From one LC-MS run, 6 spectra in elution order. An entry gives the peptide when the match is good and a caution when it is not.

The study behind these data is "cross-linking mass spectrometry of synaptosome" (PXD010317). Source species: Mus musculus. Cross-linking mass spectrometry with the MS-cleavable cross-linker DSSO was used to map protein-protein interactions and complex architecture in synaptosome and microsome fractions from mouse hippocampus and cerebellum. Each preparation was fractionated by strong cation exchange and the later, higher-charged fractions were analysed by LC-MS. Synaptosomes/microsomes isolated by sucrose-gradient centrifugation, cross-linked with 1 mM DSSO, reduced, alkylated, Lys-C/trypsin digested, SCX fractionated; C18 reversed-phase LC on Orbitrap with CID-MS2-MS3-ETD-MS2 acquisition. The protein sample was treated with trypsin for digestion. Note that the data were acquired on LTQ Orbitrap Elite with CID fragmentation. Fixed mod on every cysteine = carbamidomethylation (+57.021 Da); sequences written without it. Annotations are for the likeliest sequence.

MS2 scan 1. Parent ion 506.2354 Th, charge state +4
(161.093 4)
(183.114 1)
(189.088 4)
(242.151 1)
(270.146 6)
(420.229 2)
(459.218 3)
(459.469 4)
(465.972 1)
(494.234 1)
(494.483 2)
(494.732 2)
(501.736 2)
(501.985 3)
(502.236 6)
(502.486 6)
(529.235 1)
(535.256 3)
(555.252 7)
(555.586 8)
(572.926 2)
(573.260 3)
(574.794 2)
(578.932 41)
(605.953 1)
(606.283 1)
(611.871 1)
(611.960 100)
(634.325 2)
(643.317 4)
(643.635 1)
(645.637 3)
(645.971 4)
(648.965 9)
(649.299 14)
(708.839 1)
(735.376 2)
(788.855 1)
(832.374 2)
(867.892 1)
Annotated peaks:
420.229 y3 +CLK
535.256 y4 +D
634.325 y5 +V
735.376 y6 +T
574.794 y9^2 +RQE
643.317 y10^2 +H
708.839 y11^2 +M
788.855 y12^2 +C
832.374 y13^2 +S
555.252 y13^3
867.892 y14^2 +A
578.932 y14^3
459.218 y15^4 +V
645.637 y16^3 +T
189.088 b2 +ST
270.146 b3-H2O
161.093 a2
501.736 parent-H2O^4
501.985 parent-NH3^4
459.469 y15^4+i
502.236 parent-NH3^4+i
502.486 parent-NH3^4+2i
555.586 y13^3+i
645.971 y16^3+i
Sequence: STVASCMHRQETVDCLK (confident, 99%)
Theoretical neutral mass: 2020.9129 Da
Protein match: Calcium/calmodulin-dependent protein kinase type II subunit alpha (Camk2a, P11798)
Location: 275-291
Neutral mass: 2020.912 Da
Order taken from the database: R9-E11, C15-K17

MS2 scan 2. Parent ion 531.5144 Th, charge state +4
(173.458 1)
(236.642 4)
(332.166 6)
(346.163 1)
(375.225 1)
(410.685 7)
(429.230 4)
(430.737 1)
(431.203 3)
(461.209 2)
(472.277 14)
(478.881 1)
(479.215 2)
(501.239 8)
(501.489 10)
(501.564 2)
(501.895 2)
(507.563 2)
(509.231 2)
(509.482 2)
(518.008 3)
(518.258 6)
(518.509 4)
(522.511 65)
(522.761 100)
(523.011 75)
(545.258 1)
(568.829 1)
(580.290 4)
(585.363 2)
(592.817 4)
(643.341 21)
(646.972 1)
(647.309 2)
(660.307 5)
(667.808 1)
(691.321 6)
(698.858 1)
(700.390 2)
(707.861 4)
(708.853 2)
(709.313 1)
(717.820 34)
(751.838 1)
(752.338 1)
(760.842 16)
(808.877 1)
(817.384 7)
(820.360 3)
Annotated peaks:
375.225 y3 +VEK
472.277 y4 +P
236.642 y4^2
585.363 y5 +L
700.390 y6 +D
592.817 y10^2
643.341 y11^2 +T
429.230 y11^3
707.861 y12^2 +E
698.858 y12-H2O^2
431.203 b3-H2O
691.321 b5-H2O
346.163 b5-H2O^2
820.360 b6-H2O
410.685 b6-H2O^2
461.209 b7-H2O^2
667.808 b10-H2O^2
760.842 b12-H2O^2
817.384 b13-H2O^2
580.290 int(YRPY)
Sequence: EYRPYETERQADLPVEK (probable, 90%)
Theoretical neutral mass: 2122.0331 Da
Protein match: Intracellular hyaluronan-binding protein 4 (Habp4, Q9JKS5)
Location: 149-165
Neutral mass: 2122.028 Da
Order taken from the database: E1-Y5, E8-A11, V15-K17

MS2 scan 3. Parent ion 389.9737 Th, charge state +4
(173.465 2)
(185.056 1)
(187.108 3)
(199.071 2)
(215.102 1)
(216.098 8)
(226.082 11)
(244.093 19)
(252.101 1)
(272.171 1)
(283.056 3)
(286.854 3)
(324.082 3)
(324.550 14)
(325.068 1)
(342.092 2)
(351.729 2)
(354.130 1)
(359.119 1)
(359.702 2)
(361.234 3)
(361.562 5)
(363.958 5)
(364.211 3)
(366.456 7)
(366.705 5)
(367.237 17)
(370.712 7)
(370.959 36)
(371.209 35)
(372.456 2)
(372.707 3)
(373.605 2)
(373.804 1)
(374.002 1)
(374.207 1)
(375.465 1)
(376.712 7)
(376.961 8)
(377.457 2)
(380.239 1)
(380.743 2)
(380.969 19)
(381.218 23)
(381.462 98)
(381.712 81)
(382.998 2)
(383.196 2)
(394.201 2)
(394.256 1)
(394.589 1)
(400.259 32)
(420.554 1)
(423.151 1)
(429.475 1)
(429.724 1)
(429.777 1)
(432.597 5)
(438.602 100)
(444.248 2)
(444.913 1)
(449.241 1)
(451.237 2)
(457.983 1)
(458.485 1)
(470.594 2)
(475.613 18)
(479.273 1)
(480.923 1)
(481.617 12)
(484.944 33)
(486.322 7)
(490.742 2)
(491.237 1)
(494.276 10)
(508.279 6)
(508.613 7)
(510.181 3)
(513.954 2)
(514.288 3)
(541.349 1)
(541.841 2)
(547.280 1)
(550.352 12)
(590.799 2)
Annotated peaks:
351.729 y6^2
429.777 y7^2 +R
286.854 y7^3
486.322 y8^2 +L
324.550 y8^3
550.352 y9^2 +Q
367.237 y9^3
400.259 y10^3 +V
438.602 y11^3 +D
481.617 y12^3 +E
244.093 b2 +NE
359.119 b3 +D
541.349 y9-H2O^2
541.841 y9-NH3^2
226.082 b2-H2O
342.092 b3-NH3
216.098 a2
Sequence: NEDVQLRLNSIKK (probable, 95%)
Theoretical neutral mass: 1555.8682 Da
Neutral mass: 1555.866 Da
Order taken from the database: L8-K13

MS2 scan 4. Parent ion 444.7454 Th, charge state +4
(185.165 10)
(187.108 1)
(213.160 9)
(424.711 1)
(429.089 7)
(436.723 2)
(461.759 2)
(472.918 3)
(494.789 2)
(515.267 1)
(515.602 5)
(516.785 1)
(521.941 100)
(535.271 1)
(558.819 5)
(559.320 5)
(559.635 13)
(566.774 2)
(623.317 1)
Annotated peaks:
472.918 y12^3
521.941 y13^3 +F
559.635 y14^3 +L
213.160 b2 +VL
515.267 y9-NH3^2
185.165 a2
Sequence: VLFDRVACQGEVVRK (possible, 60%); another sequence or form (possible, 40%)
Neutral mass: 1774.952 Da

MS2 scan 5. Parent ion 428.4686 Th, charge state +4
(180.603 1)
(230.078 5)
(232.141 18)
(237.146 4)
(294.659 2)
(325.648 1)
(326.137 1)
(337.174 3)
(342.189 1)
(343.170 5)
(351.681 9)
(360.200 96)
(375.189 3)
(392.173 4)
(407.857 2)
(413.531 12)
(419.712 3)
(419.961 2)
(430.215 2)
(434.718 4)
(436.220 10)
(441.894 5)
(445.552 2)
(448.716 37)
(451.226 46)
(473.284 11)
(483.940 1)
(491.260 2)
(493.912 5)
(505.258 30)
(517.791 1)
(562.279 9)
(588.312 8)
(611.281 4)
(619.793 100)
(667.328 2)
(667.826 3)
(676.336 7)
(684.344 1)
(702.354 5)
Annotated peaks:
232.141 y2 +GR
360.200 y3 +Q
180.603 y3^2
473.284 y4 +L
237.146 y4^2
588.312 y5 +D
294.659 y5^2
702.354 y6 +N
351.681 y6^2
392.173 b7^2
448.716 b8^2 +I
505.258 b9^2 +I
337.174 b9^3
562.279 b10^2 +N
375.189 b10^3
619.793 b11^2 +D
413.531 b11^3
676.336 b12^2 +L
451.226 b12^3
493.912 b13^3 +Q
342.189 y3-H2O
343.170 y3-NH3
684.344 y6-H2O
611.281 b11-NH3^2
667.328 b12-H2O^2
667.826 b12-NH3^2
230.078 int(ND)
Sequence: DRTHGSEIINDLQGR (confident, 99%)
Theoretical neutral mass: 1709.8445 Da
Protein match: Rho-associated protein kinase 2 (Rock2, P70336)
Location: 633-647
Neutral mass: 1709.845 Da
Order taken from the database: D1-E7, G14-R15

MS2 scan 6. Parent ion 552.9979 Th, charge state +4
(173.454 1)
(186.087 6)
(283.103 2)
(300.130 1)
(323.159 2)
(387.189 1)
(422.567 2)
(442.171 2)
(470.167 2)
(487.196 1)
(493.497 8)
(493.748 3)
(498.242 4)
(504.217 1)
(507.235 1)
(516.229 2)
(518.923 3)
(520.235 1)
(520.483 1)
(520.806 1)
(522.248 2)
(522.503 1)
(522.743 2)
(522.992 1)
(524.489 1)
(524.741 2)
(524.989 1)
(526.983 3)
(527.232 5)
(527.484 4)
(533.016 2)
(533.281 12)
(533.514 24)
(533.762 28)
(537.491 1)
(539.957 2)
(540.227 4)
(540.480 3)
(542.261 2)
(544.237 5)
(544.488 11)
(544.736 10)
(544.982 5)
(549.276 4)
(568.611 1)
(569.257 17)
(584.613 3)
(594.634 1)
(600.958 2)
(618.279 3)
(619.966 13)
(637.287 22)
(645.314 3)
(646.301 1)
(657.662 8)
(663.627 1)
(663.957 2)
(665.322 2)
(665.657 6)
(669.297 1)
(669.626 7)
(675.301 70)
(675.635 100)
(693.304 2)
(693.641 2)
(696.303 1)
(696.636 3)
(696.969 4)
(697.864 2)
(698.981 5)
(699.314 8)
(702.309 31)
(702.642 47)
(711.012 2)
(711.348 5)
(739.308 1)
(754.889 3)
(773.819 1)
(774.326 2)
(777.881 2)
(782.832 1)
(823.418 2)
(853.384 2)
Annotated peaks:
498.242 y4
645.314 y5 +F
323.159 y5^2
387.189 y7^2 +GA
516.229 y9^2 +EE
853.384 y14^2
569.257 y14^3
618.279 y15^3 +F
637.287 y16^3 +G
675.301 y17^3 +N
698.981 y18^3 +A
524.489 y18^4
186.087 b2 +NA
300.130 b3 +N
504.217 b5 +GF
782.832 b14^2
699.314 y6-NH3
283.103 b3-NH3
487.196 b5-NH3
774.326 b14-NH3^2
544.237 int(REEE)
524.741 y18^4+i
524.989 y18^4+2i
675.635 y17^3+i
Sequence: NANGFPYREEEEGAFGEHR (confident, 99%)
Theoretical neutral mass: 2207.9621 Da
Protein match: Microtubule-associated protein 2 (Map2, P20357)
Location: 44-62
Neutral mass: 2207.962 Da
Order taken from the database: P6-E10, G13-A14, G16-R19